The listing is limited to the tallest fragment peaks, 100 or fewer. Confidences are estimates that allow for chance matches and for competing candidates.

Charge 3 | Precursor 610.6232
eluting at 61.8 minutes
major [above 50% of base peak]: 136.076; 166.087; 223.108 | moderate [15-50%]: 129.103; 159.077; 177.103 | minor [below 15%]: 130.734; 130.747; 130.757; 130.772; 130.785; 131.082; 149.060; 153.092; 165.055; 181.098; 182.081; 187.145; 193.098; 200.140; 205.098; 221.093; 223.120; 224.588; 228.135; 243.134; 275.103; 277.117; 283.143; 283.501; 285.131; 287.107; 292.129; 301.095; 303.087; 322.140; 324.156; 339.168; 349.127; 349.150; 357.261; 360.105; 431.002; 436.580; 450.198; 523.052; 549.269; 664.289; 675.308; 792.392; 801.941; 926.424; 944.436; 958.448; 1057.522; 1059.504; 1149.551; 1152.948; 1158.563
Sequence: TGYQVDKNKDDELTGF
Certainty: 0.99
Explained intensity: 64% | Bond coverage: 10 of 15 | Order not fixed by the main ion series: T1-G2, N8-D10, D11-L13
Identified fragments: y1 166.09; imm(Y) 136.08; y2 223.11; b2 159.08; b4 450.20; internal YQ 292.13; a2 131.08; b3 322.14; b5 549.27; y3 324.16; y2-H2O 205.10; b10 1149.55; b7 792.39; internal GY-CO 193.10; internal QV-CO 200.14; internal QV 228.14; internal GY 221.09; internal GYQ 349.15; internal DDE 360.11; b6 664.29; internal EL 243.13

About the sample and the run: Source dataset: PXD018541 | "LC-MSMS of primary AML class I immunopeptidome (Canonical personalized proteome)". Sample species: Homo sapiens. The sample: material: leukemic blasts; clinical group: acute myeloid leukemia; extract: MHC class I peptides. The peptides were measured without protease digestion. The measurements were made on Q Exactive HF.